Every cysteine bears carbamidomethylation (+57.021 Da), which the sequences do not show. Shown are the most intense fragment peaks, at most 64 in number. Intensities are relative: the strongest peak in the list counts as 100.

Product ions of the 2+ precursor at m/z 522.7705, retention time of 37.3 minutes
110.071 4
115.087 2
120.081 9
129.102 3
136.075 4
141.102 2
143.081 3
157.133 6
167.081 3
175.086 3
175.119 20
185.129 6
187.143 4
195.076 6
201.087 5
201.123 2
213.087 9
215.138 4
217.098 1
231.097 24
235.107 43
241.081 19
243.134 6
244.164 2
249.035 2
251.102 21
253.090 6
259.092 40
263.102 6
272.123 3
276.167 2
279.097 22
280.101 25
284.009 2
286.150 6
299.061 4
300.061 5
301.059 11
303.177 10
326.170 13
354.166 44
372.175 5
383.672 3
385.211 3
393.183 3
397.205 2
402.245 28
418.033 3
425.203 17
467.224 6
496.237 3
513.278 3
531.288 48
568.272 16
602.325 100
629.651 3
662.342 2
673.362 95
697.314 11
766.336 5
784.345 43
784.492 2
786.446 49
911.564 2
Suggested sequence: EELAAEVQR
Reliability: 0.99
Molecular formula: C43H73N13O17; Precursor error: +1.6 ppm; Backbone bonds with an ion: 7 of 8; Protein match: Protein HEXIM2 (HEXIM2, Q96MH2); Residues: 250-258; Taxon: Homo sapiens; Precursor neutral mass: 1043.526 Da; Order not shown by the fragments: none
Marked peaks: 175.119 = y1+, 303.177 = y2+, 402.245 = y3+, 531.288 = y4+, 602.325 = y5+, 673.362 = y6+, 786.446 = y7+, 259.092 = b2+, 372.175 = b3+, 286.150 = y2-NH3+, 513.278 = y4-H2O+, 385.211 = y7-NH3++, 241.081 = b2-H2O+, 354.166 = b3-H2O+, 425.203 = b4-H2O+, 496.237 = b5-H2O+, 231.097 = a2+, 115.087 = AA-CO internal, 143.081 = AA internal, 157.133 = LA-CO internal, 185.129 = LA internal, 201.087 = AE internal, 215.138 = EL-CO internal, 243.134 = EL internal, 272.123 = AAE internal
Probable co-eluting peptide: DFSETYER (2+, m/z 523.73): 263.102 = b2+, 467.224 = y3+, 568.272 = y4+, 697.314 = y5+, 784.345 = y6+

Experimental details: The sample comes from Homo sapiens. Fragmentation: HCD.